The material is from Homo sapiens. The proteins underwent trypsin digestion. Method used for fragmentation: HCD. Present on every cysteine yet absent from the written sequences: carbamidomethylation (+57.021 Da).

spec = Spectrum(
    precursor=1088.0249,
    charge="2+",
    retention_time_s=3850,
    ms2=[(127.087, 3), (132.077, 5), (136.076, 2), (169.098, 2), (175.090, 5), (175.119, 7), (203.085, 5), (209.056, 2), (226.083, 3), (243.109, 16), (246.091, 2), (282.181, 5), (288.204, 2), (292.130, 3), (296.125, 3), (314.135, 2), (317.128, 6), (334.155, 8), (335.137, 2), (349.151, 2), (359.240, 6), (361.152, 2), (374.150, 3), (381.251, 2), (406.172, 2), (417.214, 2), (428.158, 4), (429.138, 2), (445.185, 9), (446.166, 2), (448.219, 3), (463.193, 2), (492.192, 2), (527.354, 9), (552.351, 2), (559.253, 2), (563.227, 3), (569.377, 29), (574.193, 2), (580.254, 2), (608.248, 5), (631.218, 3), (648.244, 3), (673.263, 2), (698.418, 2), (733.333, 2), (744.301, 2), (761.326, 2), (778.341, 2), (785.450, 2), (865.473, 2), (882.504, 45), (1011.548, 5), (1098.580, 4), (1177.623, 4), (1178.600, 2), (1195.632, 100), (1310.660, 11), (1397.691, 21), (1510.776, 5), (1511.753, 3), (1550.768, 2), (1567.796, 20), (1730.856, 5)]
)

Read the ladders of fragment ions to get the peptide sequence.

Neutral precursor mass: 2174.035 Da, from m/z 1088.0249 at charge 2+.

The y ions, taken from the C-terminus, build up from water plus a proton (19.018):
y1 175.119: +156.101 = R
y2 288.204: +113.085 = L/I
y3 359.240: +71.036 = A
y5 569.377: +210.137 = a gap that may be L/I + P (this step gives no order)
y6 698.418: +129.041 = E
y7 785.450: +87.032 = S
y8 882.504: +97.054 = P
y9 1011.548: +129.044 = E
y10 1098.580: +87.032 = S
y11 1195.632: +97.052 = P
y12 1310.660: +115.028 = D
y13 1397.691: +87.031 = S
y14 1510.776: +113.085 = L/I
y15 1567.796: +57.020 = G
y16 1730.856: +163.060 = Y
Spacing between the final y ion and MH+: 444.19 = an unassigned stretch

Here is the b series, read from the N-terminus and starting from a proton (1.007):
b2 203.085: +202.078 = a gap that may be A + M, or D + S, or T + T (this step gives no order)
b3 317.128: +114.043 = N
b4 445.185: +128.057 = Q
b5 608.248: +163.063 = Y

So far the sequence reads <202.078>NQYGLSDPSEPSE<210.137>ALR, with masses in place of the unread parts. Leu and Ile weigh the same, so both are written L.

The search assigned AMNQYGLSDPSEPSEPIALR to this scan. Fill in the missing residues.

The gap of 202.078 is AM, calculated 202.078.
The gap of 210.137 is PI, calculated 210.137.
Its calculated mass is 2174.031 Da, and the precursor gives 2174.035.

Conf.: 99%
Assignments: 136.076 = immonium Y, 175.090 = a2+, 175.119 = y1+, 203.085 = b2+, 243.109 = internal-NQ, 246.091 = internal-MN, 282.181 = internal-PIA, 288.204 = y2+, 292.130 = internal-QY, 296.125 = internal-PSE-H2O, 314.135 = internal-PSE, 317.128 = b3+, 349.151 = internal-QYG, 359.240 = y3+, 374.150 = internal-MNQ, 406.172 = internal-NQY, 428.158 = b4-NH3+, 445.185 = b4+, 463.193 = internal-NQYG, 552.351 = y5-NH3+, 569.377 = y5+, 580.254 = a5+, 608.248 = b5+, 648.244 = b6-NH3+, 698.418 = y6+, 761.326 = b7-NH3+, 785.450 = y7+, 865.473 = y8-NH3+, 882.504 = y8+, 1011.548 = y9+, 1098.580 = y10+, 1177.623 = y11-H2O+, 1178.600 = y11-NH3+, 1195.632 = y11+, 1310.660 = y12+, 1397.691 = y13+, 1510.776 = y14+, 1550.768 = y15-NH3+, 1567.796 = y15+, 1730.856 = y16+